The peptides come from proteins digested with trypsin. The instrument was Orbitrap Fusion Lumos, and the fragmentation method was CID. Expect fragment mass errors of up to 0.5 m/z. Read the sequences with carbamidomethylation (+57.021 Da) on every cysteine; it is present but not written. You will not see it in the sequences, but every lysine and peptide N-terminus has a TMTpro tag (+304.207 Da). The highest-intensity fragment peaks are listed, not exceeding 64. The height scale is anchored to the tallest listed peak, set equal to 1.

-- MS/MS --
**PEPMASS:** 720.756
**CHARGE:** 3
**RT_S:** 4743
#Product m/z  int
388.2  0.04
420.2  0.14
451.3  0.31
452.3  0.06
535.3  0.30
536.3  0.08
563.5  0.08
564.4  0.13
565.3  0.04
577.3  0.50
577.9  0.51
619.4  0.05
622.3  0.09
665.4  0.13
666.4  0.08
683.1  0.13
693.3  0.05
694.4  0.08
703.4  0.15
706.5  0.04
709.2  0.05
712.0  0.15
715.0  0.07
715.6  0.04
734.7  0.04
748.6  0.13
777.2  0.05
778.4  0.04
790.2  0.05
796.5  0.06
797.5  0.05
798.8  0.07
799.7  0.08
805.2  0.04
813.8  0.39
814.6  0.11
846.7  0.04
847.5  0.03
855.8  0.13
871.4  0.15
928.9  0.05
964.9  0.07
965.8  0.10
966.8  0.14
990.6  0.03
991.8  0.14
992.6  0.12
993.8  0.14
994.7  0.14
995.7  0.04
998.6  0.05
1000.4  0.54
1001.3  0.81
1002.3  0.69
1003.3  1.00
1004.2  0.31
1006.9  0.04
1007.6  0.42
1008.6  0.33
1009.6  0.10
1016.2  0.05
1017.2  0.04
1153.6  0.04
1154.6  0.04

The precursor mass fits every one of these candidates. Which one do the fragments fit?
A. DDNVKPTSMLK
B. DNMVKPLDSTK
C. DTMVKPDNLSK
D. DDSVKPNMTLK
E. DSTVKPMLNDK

Result: D, DDSVKPNMTLK. Ion types: b and y; matched: 10 for A, 9 for B, 4 for C, 16 for D and 6 for E.

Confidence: 99%
Marked peaks:
451.3 → y1
564.4 → y2
665.4 → y3
796.5 → y4
1007.6 → y6
813.8 → y9²⁺
871.4 → y10²⁺
420.2 → b1
535.3 → b2
622.3 → b3
1153.6 → b5
577.3 → b5²⁺
683.1 → b7²⁺
748.6 → b8²⁺
855.8 → b10²⁺
990.6 → y6-NH3
703.4 → b4-H2O
693.3 → a4
452.3 → y1 M+1
536.3 → b2 M+1
565.3 → y2 M+1
1008.6 → y6 M+1